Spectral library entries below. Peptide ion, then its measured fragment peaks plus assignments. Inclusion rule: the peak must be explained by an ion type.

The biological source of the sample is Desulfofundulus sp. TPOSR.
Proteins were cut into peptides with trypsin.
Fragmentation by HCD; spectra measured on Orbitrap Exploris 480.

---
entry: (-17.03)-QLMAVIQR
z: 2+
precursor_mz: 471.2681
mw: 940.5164
mz: [104.053,171.116,175.120,197.129,203.087,286.152,303.178,356.166,416.264,427.205,515.333,586.372,717.408]
RelativeIntensity: [62,9,29,9,10,10,26,78,100,24,76,70,16]
ion: ["immonium M","AV internal","y1","a2","MA internal","y2-17","y2","b3","y3","b4","y4","y5","y6"]
Estimated confidence: 99%

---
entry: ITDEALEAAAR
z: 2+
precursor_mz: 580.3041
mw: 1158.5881
mz: [102.056,175.120,187.145,189.087,197.129,215.140,217.083,245.077,246.158,312.158,316.115,317.195,330.167,346.126,388.231,417.164,459.211,512.237,517.276,530.248,630.360,701.398,812.434,830.441,927.455,945.468,1028.508,1046.517]
RelativeIntensity: [3,10,36,3,5,30,10,9,5,8,8,5,6,8,20,10,5,3,38,6,48,52,5,31,5,100,4,56]
ion: ["immonium E","y1","a2","TD-28 internal","b2-18","b2","TD internal","DE internal","y2","b3-18","DEA internal","y3","b3","TDE internal","y4","TDEA internal","b4","b5-18","y5","b5","y6","y7","y8-18","y8","y9-18","y9","y10-18","y10"]
Estimated confidence: 99%

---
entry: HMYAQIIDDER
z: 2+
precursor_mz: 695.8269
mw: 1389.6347
mz: [110.072,136.076,175.120,241.113,269.107,304.165,414.162,419.190,432.169,503.209,534.218,647.303,686.833,760.384,959.476,1122.548,1253.580]
RelativeIntensity: [68,7,34,15,58,35,25,13,8,8,8,12,7,15,29,100,37]
ion: ["immonium H","immonium Y","y1","a2","b2","y2","b3-18","y3","b3","b4","y4","y5","precursor-18^2","y6","y8","y9","y10"]
Estimated confidence: 99%